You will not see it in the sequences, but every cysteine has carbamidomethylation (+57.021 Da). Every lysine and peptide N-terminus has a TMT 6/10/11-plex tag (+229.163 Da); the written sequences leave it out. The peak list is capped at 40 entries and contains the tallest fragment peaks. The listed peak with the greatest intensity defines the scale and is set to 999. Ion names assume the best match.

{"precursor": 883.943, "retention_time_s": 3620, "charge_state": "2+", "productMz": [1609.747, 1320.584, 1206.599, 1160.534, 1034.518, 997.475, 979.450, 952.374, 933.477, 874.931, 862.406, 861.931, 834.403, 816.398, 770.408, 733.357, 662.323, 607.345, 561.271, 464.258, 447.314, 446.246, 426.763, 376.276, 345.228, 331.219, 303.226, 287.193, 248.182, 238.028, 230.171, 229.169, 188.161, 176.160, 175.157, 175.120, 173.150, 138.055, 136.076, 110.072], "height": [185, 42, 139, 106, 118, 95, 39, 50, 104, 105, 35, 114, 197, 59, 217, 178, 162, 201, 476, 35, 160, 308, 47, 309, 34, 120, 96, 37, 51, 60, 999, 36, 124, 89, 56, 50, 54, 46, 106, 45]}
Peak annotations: {"y1 +K": 376.276, "y2 +A": 447.314, "y3 +C": 607.345, "y4 +Y": 770.408, "y5 +Y": 933.477, "y6 +T": 1034.518, "b1 +T": 331.219, "b5": 733.357, "b6 +T": 834.403, "b7 +Y": 997.475, "b8 +Y": 1160.534, "b6-H2O": 816.398, "b7-H2O": 979.450, "a1": 303.226, "precursor-H2O^2": 874.931, "Y immonium": 136.076, "tag ion": 230.171}
Best hit: TEDTGTYYCAK
Conf.: 0.98
Explained intensity: 59%
Cleavages seen: 7 of 10
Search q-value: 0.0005
From protein: IgH variable region (A0A291NGW5)
Protein positions: 107-117
Species: Felis catus
Stretches of unproven order: E2-G5

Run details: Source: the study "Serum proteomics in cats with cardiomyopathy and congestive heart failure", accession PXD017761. The origin of the sample is Felis catus. Sample details: material: serum. The proteins underwent trypsin digestion. Run on Q Exactive.